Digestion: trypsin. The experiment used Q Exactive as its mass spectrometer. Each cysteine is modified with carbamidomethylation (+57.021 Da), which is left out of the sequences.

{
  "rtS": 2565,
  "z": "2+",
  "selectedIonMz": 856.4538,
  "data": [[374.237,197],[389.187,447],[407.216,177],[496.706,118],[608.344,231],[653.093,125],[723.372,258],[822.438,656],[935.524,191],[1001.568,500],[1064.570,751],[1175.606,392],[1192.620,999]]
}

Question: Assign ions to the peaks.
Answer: 374.237 [y4]; 608.344 [y6]; 723.372 [y7]; 822.438 [y8]; 935.524 [y9]; 1064.570 [y10]; 1192.620 [y11]; 1175.606 [b11]; 389.187 [b4-H2O]

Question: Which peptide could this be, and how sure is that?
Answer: FTSAIQEIVDAYGVAK - 99%

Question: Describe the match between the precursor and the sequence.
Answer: The calculated m/z comes out at 856.4487, for an error of +6.0 ppm.

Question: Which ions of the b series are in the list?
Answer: b11.

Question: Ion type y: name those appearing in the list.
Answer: y4, y6, y7, y8, y9, y10 and y11.

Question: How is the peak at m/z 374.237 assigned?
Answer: m/z: 374.237 | Ion: y4 | Description: the last 4 residues (GVAK), charge 1+